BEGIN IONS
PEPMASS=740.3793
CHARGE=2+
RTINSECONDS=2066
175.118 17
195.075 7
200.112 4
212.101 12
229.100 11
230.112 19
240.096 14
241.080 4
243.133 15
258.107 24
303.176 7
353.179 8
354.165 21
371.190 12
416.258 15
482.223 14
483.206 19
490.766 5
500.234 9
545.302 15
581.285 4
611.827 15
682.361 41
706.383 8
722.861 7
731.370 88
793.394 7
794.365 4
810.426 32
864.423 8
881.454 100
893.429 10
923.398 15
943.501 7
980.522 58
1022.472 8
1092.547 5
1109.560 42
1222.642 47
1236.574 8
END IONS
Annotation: 175.12 [y1 +R], 303.18 [y2 +Q], 416.26 [y3 +L], 545.30 [y4 +E], 682.36 [y5 +H], 810.43 [y6 +Q], 881.45 [y7 +A], 980.52 [y8 +V], 490.77 [y8++], 1109.56 [y9 +E], 1222.64 [y10 +L], 611.83 [y10++], 258.11 [b2 +QE], 371.19 [b3 +L], 500.23 [b4 +E], 793.39 [y6-NH3], 864.42 [y7-NH3], 1092.55 [y9-NH3], 240.10 [b2-H2O], 241.08 [b2-NH3], 353.18 [b3-H2O], 354.17 [b3-NH3], 482.22 [b4-H2O], 483.21 [b4-NH3], 581.29 [b5-H2O], 230.11 [a2], 731.37 [precursor-H2O++], 243.13 [int(EL)]
Ranking:
  QELEVAQHELQR	99%
Molecular formula: C62H102N20O22
Monoisotopic mass: 1478.7478 Da
Cleavages seen: 10 of 11
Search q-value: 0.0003
Stretches of unproven order: Q1-E2

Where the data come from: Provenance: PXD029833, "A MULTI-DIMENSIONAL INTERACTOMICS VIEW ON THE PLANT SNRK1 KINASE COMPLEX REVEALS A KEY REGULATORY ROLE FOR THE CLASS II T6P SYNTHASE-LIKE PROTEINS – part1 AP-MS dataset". Sample species: Arabidopsis thaliana. Enzymatic digestion was performed using trypsin.